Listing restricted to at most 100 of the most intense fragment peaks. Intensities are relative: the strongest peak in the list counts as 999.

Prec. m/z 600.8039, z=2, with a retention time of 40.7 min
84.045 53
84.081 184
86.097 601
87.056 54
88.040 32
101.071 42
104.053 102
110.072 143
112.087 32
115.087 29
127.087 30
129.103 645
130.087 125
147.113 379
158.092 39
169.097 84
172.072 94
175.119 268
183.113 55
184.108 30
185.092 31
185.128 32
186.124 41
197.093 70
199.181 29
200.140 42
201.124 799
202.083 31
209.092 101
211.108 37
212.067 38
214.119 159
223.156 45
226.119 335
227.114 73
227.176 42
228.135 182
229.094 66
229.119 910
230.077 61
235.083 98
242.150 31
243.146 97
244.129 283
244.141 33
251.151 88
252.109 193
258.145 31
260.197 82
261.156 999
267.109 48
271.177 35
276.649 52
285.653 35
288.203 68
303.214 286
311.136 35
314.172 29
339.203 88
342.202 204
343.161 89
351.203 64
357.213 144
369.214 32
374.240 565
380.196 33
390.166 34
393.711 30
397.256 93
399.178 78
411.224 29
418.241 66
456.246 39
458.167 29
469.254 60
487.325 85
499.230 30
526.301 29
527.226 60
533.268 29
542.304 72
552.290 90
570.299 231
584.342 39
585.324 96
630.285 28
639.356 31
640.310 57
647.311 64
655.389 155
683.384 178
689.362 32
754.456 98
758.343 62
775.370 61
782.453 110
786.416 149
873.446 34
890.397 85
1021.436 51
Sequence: VNNSPYEHLK
Conf.: 98%
Calculated mass: 1199.5935 Da; Precursor mass error: -0.2 ppm; Intensity explained: 24%; Bond coverage: 8 of 9; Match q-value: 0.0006; Precursor neutral mass: 1199.593 Da; Specificity: one end was not made by the enzyme
Fragment annotation: 147.113 [y1 +K], 260.197 [y2 +L], 397.256 [y3 +H], 526.301 [y4 +E], 689.362 [y5 +Y], 786.416 [y6 +P], 393.711 [y6++], 873.446 [y7 +S], 214.119 [b2 +VN], 129.103 [y1-H2O], 130.087 [y1-NH3], 197.093 [b2-NH3], 311.136 [b3-NH3], 186.124 [a2], 84.045 [immonium E-H2O], 84.081 [immonium K-NH3], 86.097 [immonium L/I], 87.056 [immonium N], 110.072 [immonium H]

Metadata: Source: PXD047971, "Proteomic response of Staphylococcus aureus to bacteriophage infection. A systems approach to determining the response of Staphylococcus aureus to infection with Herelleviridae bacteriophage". This one is from Staphylococcus aureus. The sample: strain: SA191REV (sequence type 239); material: cells; medium: LB. The sample was digested using trypsin. MS instrument: Q Exactive HF.